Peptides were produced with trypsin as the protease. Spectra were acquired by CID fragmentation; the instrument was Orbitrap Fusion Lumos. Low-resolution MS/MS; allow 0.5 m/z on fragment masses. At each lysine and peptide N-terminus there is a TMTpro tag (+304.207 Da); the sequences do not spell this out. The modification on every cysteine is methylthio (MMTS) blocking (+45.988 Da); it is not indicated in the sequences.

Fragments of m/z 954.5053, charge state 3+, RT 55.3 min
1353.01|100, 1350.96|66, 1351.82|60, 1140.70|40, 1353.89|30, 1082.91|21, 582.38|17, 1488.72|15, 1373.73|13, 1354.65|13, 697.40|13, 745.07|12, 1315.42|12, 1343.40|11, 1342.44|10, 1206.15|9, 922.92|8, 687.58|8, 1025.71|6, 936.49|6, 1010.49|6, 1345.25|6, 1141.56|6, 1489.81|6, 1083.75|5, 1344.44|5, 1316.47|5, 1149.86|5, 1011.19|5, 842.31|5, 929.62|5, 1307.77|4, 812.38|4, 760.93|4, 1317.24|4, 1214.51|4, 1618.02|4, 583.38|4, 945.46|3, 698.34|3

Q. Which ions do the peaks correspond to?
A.
582.38: y2 +MK
697.40: y3 +D
812.38: y4 +D
1010.49: y9^2
1149.86: y11^2 +CE
842.31: b4
1025.71: b9^2
1082.91: b10^2 +D
1140.70: b11^2 +D
1206.15: b12^2 +M
745.07: y7^2 or b7^2
1373.73: y6 or b6
1488.72: b7 or y7
583.38: y2 isotope
698.34: y3 isotope

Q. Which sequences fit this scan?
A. MQCEVKDEKDDMK
Conf.: 0.99

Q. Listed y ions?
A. y2, y3, y4, y9 and y11.